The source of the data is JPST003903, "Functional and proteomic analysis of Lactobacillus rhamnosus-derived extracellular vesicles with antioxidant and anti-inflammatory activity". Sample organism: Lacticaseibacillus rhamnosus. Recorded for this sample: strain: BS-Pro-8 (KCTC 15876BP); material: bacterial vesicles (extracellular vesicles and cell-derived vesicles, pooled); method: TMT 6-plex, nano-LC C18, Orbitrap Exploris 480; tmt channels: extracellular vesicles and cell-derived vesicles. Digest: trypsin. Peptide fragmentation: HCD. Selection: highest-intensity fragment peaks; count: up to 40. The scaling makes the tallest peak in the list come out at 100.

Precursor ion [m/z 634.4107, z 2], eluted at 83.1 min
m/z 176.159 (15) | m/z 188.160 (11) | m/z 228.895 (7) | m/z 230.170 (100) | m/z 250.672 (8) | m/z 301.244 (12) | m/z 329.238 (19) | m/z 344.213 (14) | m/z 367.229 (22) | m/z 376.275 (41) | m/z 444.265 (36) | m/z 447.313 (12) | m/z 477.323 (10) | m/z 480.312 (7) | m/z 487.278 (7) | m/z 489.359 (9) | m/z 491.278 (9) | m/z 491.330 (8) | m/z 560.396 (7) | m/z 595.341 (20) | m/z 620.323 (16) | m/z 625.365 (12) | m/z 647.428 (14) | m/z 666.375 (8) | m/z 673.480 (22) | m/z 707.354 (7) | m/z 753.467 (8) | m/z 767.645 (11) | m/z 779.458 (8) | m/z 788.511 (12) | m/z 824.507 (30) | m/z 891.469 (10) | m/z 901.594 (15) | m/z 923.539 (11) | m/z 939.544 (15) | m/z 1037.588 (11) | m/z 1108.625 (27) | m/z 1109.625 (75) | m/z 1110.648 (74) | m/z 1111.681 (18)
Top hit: [+229.1629]-HLDALLK[+229.1629]
Match confidence: 99%
Alternative assignments: none
Elemental formula: C53[13C]8H104N12[15N]2O14
Error: +0.2 ppm
Share of listed intensity explained: 34%
Measured neutral mass: 1266.807 Da
Fragment assignments: 376.275 (y1) | 489.359 (y2) | 673.480 (y4) | 788.511 (y5) | 901.594 (y6) | 367.229 (b1) | 480.312 (b2) | 595.341 (b3) | 666.375 (b4) | 779.458 (b5) | 230.170 (tag ion)
Likely co-fragmented peptide: [+229.1629]-NFESLAK[+229.1629], 2+, precursor 633.88. Ions: 447.313 (y2) | 491.278 (b2) | 560.396 (y3) | 620.323 (b3) | 647.428 (y4) | 707.354 (b4) | 923.539 (y6)